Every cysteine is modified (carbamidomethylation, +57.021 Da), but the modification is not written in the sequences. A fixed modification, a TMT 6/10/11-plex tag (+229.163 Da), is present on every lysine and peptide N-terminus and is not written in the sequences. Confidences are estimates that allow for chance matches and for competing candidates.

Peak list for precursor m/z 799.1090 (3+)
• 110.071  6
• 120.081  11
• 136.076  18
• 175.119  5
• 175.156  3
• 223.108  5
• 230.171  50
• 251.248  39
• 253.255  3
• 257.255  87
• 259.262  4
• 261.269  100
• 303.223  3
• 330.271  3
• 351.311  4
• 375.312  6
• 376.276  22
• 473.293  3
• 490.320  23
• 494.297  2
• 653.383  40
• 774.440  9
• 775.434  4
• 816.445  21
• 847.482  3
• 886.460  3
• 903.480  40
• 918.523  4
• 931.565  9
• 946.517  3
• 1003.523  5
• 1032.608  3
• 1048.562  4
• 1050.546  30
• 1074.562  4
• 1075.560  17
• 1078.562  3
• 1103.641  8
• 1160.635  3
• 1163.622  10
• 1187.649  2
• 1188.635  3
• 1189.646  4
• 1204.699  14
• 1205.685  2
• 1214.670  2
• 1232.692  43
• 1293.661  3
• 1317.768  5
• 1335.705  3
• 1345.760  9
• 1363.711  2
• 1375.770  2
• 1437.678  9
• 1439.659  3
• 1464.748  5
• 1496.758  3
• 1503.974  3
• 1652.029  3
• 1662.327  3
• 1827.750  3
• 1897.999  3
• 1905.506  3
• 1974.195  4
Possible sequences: {"TKQDTAEIFSYYNK": "99%"}
Theoretical neutral mass: 2394.3040 Da
Backbone bonds with an ion: 10 of 13
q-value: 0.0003
Protein match: Ig-like domain-containing protein (MGAL_10B019358, A0A8B6F7C7)
Neutral mass: 2394.305 Da
Residues the ladder does not order: T1-D4
Annotated peaks: 376.276 y1 | 490.320 y2 | 653.383 y3 | 816.445 y4 | 903.480 y5 | 1050.546 y6 | 1163.622 y7 | 1363.711 y9 | 1464.748 y10 | 931.565 b4 | 1032.608 b5 | 1103.641 b6 | 1232.692 b7 | 1345.760 b8 | 473.293 y2-NH3 | 886.460 y5-NH3 | 1214.670 b7-H2O | 303.223 a1 | 1204.699 a7 | 120.081 immonium F | 136.076 immonium Y | 230.171 whole tag

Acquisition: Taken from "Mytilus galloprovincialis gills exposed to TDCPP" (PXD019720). Species of origin: Mytilus galloprovincialis. The enzyme used for digestion was trypsin. Spectra from LTQ Orbitrap Elite.